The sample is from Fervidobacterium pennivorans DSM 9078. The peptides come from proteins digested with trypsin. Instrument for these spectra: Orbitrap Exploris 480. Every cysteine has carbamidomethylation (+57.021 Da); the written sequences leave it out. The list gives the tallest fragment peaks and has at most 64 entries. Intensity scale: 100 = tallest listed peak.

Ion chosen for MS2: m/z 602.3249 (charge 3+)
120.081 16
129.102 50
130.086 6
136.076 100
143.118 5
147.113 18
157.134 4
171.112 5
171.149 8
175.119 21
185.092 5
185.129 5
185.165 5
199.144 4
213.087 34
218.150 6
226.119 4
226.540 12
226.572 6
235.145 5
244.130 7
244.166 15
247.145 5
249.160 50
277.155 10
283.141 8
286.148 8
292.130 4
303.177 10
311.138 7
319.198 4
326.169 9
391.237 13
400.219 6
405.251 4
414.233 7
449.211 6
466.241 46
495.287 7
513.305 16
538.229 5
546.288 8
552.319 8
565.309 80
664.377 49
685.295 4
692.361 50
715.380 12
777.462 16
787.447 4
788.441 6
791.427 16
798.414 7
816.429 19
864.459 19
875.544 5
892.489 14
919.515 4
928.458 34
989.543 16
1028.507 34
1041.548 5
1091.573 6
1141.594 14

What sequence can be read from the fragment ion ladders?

The 3+ precursor at m/z 602.3249 corresponds to a neutral mass of 1803.953 Da.

y ions, from the C-terminus, starting at water plus a proton (19.018):
y1 175.119: +156.101 = R
y2 303.177: +128.058 = Q
y3 466.241: +163.064 = Y
y4 565.309: +99.068 = V
y5 664.377: +99.068 = V
y6 777.462: +113.085 = L/I
y7 892.489: +115.027 = D
y8 989.543: +97.054 = P
How far from the last y ion to MH+? 815.42 = residues not identified by this step

b series, reading in from the N-terminus, initial value a proton (1.007):
b? 405.251: +404.244 = residues not identified by this step
b? 552.319: +147.068 = F
b? 715.380: +163.061 = Y
b? 816.429: +101.049 = T
b? 1028.507: +212.078 = possibly D + P (order not shown)
b? 1141.594: +113.087 = L/I

Putting the steps together: {404.244}FYTPDLVVYQR. This is not a full sequence. L is written for L/I.

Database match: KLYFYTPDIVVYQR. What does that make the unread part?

- KLY: calculated 404.242, observed 404.244
Peptide mass: 1803.956 Da (calculated).

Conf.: 99%
Assigned peaks: 120.081 -> Imm-F, 136.076 -> Imm-Y, 171.149 -> internal-VV-CO, 175.119 -> y1, 185.092 -> internal-PD-CO, 199.144 -> internal-VV, 213.087 -> internal-PD, 249.160 -> internal-LY-CO, 277.155 -> internal-LY, 286.148 -> y2-NH3, 292.130 -> internal-YQ, 303.177 -> y2, 311.138 -> internal-YF, 326.169 -> internal-PDI, 405.251 -> b3, 449.211 -> y3-NH3, 466.241 -> y3, 552.319 -> b4, 565.309 -> y4, 664.377 -> y5, 715.380 -> b5, 777.462 -> y6, 798.414 -> b6-H2O, 816.429 -> b6, 892.489 -> y7, 989.543 -> y8, 1028.507 -> b8, 1141.594 -> b9